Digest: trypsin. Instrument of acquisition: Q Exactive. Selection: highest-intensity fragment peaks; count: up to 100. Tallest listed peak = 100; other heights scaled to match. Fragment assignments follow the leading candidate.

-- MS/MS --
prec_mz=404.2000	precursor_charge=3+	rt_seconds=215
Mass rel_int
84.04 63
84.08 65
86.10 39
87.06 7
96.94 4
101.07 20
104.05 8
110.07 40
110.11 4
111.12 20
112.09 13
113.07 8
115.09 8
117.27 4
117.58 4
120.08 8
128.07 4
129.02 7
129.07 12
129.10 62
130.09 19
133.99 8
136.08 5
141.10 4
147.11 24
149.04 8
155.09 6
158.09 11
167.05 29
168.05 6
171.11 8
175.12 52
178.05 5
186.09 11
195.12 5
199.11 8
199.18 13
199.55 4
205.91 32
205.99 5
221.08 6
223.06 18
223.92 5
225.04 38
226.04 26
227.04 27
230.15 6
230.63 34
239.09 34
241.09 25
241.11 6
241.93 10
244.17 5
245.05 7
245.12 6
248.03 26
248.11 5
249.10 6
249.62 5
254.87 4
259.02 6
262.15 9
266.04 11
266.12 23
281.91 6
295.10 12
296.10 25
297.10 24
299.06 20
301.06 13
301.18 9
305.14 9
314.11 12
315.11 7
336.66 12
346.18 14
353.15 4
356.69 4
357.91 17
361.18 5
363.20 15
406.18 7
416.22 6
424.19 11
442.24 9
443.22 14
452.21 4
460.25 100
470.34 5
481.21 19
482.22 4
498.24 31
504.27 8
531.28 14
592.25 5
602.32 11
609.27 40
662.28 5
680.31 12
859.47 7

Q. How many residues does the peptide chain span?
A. Residues: 12.

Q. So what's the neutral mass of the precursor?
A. Take the m/z, subtract 1.00728, multiply what remains by 3, and you get 1209.578 Da.

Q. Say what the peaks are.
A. {"175.12": "y1", "262.15": "y2", "363.20": "y3", "460.25": "y4", "230.63": "y4^2", "531.28": "y5", "602.32": "y6", "266.12": "b2", "353.15": "b3", "424.19": "b4", "481.21": "b5", "241.11": "b5^2", "609.27": "b6", "305.14": "b6^2", "680.31": "b7", "158.09": "y1-NH3", "245.12": "y2-NH3", "442.24": "y4-H2O", "443.22": "y4-NH3", "356.69": "y7-H2O^2", "248.11": "b2-H2O", "249.10": "b2-NH3", "406.18": "b4-H2O", "592.25": "b6-NH3", "84.04": "Imm-Q-NH3", "101.07": "Imm-Q", "110.07": "Imm-H", "112.09": "Imm-R-NH3"}

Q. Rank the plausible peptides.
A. HQSAGQAAPTSR (prob. 0.99)

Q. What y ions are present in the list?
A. y1, y2, y3, y4, y5 and y6.

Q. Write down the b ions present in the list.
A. b2, b3, b4, b5, b6 and b7.

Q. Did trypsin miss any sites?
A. Missed sites: 0.